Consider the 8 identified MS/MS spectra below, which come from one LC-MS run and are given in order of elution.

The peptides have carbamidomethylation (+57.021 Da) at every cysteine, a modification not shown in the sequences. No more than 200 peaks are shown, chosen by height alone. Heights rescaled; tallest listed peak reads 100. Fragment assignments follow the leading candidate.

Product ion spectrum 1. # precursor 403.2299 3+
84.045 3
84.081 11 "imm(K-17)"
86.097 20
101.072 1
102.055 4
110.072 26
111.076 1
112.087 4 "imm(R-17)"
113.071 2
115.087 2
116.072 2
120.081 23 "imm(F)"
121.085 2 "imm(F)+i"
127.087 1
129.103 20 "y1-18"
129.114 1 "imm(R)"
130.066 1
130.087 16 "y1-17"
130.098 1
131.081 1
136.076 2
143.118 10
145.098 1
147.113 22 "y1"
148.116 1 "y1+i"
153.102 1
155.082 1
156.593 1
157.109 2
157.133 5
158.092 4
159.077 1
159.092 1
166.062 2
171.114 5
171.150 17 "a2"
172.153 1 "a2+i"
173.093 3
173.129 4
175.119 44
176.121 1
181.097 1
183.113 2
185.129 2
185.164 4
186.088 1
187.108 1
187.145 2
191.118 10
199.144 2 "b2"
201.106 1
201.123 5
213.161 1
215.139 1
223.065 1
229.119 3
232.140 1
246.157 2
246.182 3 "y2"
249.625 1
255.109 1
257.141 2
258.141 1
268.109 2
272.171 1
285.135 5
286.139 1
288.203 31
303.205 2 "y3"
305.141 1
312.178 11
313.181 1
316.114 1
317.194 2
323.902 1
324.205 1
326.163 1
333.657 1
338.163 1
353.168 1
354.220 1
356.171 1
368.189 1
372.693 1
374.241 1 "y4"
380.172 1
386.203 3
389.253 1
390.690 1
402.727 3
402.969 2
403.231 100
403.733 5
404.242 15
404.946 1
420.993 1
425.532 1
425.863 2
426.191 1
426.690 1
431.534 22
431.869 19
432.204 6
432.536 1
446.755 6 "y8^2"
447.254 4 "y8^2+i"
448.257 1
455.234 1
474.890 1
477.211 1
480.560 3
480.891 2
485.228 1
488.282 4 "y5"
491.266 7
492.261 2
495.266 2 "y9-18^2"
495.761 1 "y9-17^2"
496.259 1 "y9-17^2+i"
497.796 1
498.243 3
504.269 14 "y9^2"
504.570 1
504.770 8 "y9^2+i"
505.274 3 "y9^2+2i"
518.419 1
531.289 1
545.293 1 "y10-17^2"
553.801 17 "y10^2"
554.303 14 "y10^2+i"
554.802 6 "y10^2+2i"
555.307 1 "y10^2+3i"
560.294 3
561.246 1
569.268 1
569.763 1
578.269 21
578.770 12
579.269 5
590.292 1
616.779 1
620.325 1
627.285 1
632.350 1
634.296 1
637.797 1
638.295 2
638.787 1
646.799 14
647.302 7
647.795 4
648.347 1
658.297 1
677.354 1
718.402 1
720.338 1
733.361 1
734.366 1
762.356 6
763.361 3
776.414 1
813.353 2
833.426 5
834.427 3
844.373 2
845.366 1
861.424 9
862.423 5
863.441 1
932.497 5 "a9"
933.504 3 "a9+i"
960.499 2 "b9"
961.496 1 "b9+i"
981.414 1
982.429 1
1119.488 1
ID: VVDRTFNAGVK isolated at M+2 0.99
Monoisotopic mass: 1204.6564 Da; Share of listed intensity explained: 27%

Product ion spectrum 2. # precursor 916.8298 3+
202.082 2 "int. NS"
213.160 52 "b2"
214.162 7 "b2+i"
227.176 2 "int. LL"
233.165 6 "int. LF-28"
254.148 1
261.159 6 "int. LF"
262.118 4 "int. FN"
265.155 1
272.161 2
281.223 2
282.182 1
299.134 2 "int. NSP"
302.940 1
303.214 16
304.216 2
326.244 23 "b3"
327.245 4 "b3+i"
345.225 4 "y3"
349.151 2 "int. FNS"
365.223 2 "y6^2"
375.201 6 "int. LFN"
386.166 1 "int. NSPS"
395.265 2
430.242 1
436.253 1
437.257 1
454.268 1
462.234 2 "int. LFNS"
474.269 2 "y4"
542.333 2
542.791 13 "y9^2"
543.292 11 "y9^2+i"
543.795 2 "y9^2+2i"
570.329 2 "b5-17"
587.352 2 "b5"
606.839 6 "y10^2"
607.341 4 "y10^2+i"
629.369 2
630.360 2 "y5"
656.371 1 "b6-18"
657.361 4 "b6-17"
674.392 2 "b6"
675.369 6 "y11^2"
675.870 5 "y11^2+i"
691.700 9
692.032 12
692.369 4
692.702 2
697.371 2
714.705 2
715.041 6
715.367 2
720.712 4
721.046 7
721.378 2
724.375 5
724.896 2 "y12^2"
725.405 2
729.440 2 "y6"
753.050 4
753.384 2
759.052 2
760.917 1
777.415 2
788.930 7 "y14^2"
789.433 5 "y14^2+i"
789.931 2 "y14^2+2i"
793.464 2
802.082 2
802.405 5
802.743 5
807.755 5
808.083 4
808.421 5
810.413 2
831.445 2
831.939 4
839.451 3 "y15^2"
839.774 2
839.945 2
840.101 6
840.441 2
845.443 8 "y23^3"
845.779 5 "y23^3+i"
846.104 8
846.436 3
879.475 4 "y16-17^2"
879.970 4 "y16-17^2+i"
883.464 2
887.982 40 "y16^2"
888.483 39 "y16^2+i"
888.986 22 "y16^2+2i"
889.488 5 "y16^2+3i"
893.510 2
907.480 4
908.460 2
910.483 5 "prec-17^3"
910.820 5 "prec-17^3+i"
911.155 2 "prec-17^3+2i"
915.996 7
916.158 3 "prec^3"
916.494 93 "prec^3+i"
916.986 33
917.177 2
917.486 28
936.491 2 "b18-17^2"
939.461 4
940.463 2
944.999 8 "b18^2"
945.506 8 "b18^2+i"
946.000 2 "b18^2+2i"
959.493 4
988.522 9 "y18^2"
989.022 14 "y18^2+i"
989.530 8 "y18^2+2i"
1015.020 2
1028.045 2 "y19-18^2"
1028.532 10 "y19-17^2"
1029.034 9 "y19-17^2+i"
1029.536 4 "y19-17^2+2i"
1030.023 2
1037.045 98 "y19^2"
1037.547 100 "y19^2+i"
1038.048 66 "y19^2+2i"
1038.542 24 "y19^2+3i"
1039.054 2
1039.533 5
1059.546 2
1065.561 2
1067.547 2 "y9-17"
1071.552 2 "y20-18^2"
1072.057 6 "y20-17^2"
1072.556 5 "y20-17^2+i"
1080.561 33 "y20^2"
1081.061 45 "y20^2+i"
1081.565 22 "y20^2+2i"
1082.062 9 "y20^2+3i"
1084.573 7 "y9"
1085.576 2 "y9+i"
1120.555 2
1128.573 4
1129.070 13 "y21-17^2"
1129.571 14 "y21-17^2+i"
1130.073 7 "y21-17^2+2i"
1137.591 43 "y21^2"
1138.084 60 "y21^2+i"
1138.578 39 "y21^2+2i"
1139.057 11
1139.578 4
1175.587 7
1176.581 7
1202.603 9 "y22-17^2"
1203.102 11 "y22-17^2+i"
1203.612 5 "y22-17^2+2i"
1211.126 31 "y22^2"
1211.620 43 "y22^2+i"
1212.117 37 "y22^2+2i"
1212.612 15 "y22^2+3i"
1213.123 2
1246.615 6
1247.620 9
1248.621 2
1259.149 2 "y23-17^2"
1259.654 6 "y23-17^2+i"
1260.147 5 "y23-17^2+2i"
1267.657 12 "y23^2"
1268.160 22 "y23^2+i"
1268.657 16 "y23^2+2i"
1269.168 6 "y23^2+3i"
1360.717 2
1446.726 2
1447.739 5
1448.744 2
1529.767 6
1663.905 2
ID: VLLFNSPSNPTGAVHKPEEVREIGR isolated at M+2 0.99
Monoisotopic mass: 2745.4562 Da; Share of listed intensity explained: 79%

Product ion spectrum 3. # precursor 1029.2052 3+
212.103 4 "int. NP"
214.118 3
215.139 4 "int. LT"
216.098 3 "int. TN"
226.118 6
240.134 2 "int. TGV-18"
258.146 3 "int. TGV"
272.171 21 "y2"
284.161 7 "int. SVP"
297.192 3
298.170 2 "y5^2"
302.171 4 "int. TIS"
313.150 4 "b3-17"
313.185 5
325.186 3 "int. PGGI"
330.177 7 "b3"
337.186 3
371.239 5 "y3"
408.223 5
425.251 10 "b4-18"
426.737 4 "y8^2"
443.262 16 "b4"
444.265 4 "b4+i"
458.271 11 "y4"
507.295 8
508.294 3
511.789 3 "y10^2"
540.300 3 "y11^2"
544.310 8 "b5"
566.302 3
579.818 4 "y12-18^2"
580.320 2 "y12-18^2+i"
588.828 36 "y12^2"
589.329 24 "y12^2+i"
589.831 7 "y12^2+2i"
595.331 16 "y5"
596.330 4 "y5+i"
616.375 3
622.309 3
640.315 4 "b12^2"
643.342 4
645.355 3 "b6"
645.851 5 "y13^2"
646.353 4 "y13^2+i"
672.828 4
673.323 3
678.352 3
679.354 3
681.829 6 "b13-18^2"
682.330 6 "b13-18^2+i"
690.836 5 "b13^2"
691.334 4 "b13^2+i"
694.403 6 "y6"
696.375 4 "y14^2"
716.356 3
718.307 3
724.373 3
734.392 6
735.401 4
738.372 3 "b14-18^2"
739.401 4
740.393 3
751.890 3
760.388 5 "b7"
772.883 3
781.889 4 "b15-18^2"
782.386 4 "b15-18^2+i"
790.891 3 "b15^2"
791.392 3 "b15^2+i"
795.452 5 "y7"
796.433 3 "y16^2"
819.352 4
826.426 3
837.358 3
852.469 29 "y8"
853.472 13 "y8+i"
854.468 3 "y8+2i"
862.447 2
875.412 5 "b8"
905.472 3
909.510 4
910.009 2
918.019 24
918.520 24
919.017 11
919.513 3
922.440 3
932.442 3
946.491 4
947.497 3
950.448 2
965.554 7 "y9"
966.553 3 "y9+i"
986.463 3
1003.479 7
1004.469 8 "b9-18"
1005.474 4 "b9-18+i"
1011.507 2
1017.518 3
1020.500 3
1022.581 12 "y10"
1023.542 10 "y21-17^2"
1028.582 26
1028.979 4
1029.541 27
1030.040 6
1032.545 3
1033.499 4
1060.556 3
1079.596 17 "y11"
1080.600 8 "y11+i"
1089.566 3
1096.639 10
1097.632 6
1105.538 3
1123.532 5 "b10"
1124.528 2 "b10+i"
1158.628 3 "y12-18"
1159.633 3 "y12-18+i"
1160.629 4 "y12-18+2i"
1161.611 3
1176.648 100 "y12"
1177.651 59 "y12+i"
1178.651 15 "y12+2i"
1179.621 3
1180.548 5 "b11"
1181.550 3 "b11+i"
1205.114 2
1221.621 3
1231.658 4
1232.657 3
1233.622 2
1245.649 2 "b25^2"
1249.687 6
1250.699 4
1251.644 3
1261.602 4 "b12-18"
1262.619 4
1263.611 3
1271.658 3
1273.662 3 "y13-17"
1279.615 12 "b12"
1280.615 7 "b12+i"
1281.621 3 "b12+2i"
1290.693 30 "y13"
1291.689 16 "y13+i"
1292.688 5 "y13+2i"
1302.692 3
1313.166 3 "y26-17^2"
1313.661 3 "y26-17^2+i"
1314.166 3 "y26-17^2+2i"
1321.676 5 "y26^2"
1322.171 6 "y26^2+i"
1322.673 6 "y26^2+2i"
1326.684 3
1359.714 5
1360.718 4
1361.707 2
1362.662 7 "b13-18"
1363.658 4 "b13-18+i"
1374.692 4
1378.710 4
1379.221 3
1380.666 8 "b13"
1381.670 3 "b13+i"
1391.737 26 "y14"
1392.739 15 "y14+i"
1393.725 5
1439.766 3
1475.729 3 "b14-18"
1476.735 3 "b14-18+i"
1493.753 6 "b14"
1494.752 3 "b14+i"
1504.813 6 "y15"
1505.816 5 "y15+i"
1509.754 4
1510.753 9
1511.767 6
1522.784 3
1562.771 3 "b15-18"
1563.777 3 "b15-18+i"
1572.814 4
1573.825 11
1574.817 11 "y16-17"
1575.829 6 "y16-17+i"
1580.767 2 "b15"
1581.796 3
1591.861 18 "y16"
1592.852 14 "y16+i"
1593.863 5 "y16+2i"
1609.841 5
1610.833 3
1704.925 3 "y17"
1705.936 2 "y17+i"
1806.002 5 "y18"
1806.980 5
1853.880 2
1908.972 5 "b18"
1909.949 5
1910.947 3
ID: SNKLTTDDFTGVTISLTNPGGIGTVHSVPR isolated at M+1 0.99
Monoisotopic mass: 3083.5887 Da; Share of listed intensity explained: 67%

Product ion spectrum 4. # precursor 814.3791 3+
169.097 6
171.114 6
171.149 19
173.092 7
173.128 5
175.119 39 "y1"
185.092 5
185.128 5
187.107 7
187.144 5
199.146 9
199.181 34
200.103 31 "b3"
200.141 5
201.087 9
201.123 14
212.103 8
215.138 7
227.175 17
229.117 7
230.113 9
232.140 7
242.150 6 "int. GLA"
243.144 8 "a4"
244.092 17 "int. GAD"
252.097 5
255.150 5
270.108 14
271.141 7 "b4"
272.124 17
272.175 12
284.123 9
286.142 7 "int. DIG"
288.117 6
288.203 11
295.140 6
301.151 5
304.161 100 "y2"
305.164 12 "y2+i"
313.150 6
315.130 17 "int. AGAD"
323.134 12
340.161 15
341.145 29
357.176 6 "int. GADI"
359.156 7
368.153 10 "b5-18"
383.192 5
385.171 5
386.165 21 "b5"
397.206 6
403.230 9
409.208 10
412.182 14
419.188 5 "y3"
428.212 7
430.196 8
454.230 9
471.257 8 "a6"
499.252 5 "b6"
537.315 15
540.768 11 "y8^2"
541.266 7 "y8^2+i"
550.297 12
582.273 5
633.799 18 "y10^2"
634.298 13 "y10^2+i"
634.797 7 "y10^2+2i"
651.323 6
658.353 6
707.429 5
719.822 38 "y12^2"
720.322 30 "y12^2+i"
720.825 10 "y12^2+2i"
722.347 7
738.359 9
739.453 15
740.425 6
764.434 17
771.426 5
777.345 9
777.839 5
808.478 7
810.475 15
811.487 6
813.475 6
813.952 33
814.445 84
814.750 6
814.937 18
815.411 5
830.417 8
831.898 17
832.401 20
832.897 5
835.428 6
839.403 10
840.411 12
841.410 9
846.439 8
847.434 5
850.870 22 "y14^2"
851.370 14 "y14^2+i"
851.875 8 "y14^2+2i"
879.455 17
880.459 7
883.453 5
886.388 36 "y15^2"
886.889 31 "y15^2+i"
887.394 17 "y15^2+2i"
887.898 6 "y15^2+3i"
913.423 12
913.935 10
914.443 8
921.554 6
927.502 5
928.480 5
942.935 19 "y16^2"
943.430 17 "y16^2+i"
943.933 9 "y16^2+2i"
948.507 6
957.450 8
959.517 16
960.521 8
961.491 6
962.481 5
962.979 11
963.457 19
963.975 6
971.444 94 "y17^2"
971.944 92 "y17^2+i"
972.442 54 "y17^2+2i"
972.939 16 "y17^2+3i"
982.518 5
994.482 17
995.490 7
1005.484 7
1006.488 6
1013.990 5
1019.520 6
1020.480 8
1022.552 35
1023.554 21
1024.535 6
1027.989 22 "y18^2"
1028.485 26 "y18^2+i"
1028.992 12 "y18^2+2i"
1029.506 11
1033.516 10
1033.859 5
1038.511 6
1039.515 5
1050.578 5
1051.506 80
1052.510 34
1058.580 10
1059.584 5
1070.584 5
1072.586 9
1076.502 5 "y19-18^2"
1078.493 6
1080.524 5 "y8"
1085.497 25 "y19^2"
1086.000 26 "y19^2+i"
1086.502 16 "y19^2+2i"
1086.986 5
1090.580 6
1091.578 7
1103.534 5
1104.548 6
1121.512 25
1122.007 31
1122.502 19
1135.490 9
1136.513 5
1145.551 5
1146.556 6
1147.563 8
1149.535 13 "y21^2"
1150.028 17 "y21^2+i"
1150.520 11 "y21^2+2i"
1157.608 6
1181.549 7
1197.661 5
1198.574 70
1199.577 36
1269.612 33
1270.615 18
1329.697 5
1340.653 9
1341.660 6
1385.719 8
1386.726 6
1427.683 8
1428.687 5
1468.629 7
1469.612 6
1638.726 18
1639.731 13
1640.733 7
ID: AAGADIGLAFDGDADRCFVVDER isolated at M+1 0.99
Monoisotopic mass: 2439.1125 Da; Share of listed intensity explained: 38%

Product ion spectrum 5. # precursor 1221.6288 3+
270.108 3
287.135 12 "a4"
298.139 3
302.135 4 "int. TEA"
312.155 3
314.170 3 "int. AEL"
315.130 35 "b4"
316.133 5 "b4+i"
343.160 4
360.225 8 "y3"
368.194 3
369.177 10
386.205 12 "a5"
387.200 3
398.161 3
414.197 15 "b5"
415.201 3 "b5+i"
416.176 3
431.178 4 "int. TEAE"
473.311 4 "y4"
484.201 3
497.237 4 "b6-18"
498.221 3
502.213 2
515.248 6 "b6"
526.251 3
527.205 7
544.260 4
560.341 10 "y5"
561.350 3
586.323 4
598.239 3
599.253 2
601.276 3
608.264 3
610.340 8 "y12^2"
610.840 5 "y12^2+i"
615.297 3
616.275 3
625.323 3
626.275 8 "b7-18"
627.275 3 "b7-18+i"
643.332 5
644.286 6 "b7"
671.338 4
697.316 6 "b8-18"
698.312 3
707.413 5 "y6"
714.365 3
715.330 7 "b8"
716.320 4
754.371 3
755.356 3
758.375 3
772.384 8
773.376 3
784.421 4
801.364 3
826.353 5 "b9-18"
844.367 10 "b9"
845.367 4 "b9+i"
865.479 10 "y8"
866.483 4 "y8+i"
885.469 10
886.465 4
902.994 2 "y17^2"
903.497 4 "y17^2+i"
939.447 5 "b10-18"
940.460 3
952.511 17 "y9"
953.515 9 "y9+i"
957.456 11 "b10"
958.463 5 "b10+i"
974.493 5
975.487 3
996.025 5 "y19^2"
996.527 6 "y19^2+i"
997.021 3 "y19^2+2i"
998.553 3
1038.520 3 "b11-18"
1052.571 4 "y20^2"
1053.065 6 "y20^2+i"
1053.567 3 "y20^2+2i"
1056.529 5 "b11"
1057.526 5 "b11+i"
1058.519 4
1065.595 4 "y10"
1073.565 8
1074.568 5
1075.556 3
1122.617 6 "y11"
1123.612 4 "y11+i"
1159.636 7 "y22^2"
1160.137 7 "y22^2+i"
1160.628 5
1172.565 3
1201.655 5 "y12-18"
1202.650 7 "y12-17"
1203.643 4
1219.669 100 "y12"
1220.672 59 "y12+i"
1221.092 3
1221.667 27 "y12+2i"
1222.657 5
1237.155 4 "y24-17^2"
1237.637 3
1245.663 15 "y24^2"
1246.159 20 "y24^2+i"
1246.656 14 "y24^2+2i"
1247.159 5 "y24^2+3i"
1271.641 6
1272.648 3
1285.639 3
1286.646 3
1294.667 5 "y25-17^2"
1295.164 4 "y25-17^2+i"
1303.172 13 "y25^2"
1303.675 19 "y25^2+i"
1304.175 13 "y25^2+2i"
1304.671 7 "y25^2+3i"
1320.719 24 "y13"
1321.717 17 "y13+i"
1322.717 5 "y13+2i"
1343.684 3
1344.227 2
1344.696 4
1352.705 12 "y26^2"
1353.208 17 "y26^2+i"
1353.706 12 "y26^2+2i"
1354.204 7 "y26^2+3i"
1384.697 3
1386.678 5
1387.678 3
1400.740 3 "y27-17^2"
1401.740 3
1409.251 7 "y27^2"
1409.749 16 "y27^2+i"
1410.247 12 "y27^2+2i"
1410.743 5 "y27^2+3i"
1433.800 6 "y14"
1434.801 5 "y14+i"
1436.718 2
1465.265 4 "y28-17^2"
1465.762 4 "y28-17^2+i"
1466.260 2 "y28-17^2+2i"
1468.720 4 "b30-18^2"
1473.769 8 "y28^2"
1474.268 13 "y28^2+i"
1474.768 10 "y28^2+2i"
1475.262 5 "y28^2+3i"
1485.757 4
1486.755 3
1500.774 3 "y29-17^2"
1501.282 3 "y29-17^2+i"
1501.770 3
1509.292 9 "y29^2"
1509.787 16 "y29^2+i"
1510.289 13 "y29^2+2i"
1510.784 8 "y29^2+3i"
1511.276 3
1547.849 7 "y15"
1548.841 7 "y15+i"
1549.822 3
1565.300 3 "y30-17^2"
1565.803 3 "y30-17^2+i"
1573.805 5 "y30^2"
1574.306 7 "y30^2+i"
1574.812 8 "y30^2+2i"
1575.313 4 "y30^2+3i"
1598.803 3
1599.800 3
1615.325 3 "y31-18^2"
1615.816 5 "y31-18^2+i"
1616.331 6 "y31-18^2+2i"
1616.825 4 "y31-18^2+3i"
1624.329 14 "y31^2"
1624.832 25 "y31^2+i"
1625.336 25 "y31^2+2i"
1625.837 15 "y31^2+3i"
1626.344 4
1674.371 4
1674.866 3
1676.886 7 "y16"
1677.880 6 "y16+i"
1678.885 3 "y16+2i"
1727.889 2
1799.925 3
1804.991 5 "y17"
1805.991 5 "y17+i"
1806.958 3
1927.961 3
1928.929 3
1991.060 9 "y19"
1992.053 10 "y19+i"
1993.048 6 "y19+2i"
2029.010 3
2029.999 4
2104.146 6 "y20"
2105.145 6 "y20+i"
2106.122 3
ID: GADAVTEAELVDGDTILGEKENLTPGLSGTFSLNVK isolated at M+2 0.99
Monoisotopic mass: 3659.8418 Da; Share of listed intensity explained: 78%

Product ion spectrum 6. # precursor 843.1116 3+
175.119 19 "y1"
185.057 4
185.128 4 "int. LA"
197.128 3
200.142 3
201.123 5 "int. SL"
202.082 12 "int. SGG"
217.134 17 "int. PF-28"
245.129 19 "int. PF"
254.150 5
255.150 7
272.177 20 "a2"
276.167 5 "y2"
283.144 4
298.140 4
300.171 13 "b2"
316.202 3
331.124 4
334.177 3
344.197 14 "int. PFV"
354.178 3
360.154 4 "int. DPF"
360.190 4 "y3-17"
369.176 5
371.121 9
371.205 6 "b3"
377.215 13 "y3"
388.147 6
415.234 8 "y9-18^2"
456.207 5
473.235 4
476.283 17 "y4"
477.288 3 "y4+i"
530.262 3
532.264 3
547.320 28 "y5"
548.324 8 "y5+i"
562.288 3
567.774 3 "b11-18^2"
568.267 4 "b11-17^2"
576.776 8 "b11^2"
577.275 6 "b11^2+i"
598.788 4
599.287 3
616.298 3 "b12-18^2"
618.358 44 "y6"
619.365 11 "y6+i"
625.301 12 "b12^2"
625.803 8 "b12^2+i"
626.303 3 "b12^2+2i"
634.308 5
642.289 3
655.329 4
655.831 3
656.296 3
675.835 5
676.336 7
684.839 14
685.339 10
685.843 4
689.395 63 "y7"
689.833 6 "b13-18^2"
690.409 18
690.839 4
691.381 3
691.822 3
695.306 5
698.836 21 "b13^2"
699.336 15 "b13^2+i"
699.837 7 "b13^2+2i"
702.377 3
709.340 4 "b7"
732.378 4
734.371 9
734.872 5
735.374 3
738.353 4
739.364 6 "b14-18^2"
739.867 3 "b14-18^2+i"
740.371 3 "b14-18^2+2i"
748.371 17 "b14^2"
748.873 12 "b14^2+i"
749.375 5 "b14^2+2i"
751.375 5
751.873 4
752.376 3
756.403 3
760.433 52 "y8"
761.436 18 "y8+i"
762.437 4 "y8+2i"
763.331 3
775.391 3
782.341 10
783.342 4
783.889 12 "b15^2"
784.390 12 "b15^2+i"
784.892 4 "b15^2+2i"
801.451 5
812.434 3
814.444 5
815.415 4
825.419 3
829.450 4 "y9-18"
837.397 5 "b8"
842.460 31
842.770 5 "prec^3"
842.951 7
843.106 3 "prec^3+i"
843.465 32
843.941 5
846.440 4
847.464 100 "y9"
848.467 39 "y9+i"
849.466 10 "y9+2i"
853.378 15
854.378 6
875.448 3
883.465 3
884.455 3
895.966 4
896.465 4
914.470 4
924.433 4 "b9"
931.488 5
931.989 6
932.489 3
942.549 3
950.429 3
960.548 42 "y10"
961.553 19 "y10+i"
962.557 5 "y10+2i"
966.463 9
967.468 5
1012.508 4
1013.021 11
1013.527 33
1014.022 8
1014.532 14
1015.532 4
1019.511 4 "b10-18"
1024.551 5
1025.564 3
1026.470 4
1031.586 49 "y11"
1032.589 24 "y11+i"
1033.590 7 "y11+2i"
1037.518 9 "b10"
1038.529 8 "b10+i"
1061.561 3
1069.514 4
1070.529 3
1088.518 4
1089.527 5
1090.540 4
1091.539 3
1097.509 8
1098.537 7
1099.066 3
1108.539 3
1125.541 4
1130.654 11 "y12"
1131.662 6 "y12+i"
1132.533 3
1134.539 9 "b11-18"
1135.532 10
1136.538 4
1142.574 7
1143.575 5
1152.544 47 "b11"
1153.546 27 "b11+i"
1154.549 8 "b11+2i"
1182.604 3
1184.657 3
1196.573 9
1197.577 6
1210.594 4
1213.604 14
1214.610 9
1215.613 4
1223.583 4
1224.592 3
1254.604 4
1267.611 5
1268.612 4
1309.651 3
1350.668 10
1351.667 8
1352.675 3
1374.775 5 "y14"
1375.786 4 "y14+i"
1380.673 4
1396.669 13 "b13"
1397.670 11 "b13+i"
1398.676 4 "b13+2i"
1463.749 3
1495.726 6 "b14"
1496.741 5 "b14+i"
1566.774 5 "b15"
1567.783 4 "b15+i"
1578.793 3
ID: WLASGGHQSLDPFVALSAAAAVTTR isolated at M+1 0.99
Monoisotopic mass: 2525.3027 Da; Share of listed intensity explained: 61%

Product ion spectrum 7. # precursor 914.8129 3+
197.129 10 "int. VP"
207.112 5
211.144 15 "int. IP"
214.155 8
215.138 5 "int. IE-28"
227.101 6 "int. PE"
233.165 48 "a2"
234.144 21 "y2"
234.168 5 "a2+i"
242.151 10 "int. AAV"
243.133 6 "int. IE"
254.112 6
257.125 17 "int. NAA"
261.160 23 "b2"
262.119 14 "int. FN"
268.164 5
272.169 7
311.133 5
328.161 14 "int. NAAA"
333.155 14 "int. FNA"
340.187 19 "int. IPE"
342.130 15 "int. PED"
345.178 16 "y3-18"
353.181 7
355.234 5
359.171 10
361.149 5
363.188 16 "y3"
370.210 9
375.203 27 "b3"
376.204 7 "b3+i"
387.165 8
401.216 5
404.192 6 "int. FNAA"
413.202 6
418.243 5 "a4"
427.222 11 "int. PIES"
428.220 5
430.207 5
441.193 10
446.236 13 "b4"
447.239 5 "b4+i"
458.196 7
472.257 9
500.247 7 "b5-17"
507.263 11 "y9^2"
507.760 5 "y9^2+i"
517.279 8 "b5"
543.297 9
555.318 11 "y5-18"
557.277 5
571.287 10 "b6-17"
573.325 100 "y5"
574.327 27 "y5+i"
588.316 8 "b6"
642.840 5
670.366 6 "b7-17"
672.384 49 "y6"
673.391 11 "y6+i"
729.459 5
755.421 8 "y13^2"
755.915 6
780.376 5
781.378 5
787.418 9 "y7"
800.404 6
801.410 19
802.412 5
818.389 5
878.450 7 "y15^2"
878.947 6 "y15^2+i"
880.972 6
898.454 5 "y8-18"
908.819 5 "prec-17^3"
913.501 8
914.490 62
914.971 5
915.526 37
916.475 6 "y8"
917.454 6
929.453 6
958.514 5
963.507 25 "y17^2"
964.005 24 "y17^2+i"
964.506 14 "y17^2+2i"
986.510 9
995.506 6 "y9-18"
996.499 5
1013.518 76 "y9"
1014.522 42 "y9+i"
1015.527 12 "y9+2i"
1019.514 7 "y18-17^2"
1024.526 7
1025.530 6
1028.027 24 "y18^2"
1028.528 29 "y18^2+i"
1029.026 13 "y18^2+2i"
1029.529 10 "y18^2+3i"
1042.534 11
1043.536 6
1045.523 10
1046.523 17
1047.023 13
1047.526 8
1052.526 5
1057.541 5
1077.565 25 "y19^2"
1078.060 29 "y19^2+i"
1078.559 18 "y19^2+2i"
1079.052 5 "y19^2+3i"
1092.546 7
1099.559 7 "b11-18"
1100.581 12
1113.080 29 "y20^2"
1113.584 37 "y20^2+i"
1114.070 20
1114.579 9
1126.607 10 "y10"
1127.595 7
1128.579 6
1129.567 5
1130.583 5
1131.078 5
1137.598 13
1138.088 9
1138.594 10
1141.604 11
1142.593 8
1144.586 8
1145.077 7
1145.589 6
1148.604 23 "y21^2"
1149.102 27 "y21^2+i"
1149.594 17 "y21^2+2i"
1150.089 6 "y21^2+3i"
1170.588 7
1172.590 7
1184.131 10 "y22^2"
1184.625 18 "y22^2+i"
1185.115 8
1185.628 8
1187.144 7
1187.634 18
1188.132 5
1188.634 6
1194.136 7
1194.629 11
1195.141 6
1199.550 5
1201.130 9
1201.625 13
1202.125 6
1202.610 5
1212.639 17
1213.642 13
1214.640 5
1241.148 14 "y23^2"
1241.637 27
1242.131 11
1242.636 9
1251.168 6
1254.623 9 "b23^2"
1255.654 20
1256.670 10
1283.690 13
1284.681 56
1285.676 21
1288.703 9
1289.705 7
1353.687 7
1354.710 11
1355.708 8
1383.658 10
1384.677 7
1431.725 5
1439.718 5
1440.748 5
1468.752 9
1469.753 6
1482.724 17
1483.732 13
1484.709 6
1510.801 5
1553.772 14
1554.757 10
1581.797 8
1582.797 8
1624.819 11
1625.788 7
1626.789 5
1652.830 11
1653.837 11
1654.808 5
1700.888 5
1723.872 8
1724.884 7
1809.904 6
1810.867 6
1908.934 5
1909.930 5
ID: LFNAAAVEGIMDRLNIPEDVPIESK isolated at M+1 0.99
Monoisotopic mass: 2740.4106 Da; Share of listed intensity explained: 51%

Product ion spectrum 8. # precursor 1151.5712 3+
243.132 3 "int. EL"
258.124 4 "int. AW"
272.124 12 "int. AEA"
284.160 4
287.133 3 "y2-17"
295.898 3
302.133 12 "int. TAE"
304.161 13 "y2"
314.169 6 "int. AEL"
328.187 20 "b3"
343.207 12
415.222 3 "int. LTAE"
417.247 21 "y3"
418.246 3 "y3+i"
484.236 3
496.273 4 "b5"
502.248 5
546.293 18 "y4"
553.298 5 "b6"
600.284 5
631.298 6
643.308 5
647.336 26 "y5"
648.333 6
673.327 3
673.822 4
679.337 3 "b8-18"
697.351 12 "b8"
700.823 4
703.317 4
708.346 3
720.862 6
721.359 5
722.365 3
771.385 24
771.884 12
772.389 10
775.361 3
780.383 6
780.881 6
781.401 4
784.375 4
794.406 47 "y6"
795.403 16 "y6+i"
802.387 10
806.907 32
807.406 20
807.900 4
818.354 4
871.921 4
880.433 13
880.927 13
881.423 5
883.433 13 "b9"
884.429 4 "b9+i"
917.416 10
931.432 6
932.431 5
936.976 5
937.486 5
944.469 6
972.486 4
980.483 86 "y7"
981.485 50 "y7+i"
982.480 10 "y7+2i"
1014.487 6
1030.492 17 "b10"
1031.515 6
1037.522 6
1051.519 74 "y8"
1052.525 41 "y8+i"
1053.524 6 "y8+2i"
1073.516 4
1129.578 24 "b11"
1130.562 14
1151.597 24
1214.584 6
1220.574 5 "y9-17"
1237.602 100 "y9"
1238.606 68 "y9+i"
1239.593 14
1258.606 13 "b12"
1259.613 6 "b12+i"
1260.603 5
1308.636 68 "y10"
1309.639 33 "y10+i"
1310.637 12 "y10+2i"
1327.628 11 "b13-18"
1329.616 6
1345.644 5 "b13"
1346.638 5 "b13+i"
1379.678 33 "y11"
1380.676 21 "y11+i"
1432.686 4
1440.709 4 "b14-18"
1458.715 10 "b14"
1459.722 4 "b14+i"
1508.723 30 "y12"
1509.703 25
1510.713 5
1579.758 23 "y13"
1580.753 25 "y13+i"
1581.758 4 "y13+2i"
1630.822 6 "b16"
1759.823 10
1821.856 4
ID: VIDPAGGSWFVESLTAELAEAAWAWFTEIER isolated at M+1 0.99
Monoisotopic mass: 3450.6772 Da; Share of listed intensity explained: 71%

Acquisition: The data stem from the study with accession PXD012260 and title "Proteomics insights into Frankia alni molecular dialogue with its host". The biological material was derived from Frankia alni ACN14a. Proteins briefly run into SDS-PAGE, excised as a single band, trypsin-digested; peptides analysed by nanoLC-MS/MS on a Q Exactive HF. Experimental condition: strain: ACN14a. Protease for the digest: trypsin.